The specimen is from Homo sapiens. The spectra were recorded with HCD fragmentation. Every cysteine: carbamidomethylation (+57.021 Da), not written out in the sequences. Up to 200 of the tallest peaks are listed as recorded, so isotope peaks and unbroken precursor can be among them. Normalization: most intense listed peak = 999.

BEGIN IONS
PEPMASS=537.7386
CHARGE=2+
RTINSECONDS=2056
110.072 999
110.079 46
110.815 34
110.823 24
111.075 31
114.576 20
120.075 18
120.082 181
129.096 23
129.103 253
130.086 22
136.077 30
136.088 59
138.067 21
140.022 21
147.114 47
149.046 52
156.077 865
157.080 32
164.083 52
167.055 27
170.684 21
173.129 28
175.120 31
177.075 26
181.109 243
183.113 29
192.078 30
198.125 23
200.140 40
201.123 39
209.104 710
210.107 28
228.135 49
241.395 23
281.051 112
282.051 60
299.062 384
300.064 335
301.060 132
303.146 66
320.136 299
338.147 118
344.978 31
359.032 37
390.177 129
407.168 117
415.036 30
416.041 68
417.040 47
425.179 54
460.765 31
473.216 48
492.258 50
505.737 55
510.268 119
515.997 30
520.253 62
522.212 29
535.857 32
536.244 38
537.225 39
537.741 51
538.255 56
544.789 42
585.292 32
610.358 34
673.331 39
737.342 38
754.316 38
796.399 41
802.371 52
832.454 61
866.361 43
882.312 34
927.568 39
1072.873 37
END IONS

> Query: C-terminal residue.
Histidine (H).

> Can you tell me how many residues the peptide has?
Length: 9 residues.

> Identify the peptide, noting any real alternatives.
1. HAESIM[Oxidation]SFH [0.99]

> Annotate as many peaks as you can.
110.072: H immonium, 120.082: F immonium, 138.067: y1-H2O, 156.077: y1, 157.080: y1+i, 173.129: int. SI-CO, 181.109: a2, 183.113: int. SI-H2O, 201.123: int. SI, 209.104: b2, 210.107: b2+i, 303.146: y2, 320.136: b3-H2O, 338.147: b3, 390.177: y3, 407.168: b4-H2O, 425.179: b4, 473.216: y4-CH4SO, 505.737: parent-CH4SO(2+), 520.253: b5-H2O, 537.741: parent(2+), 673.331: y6-CH4SO, 754.316: b7-H2O, 802.371: y7-CH4SO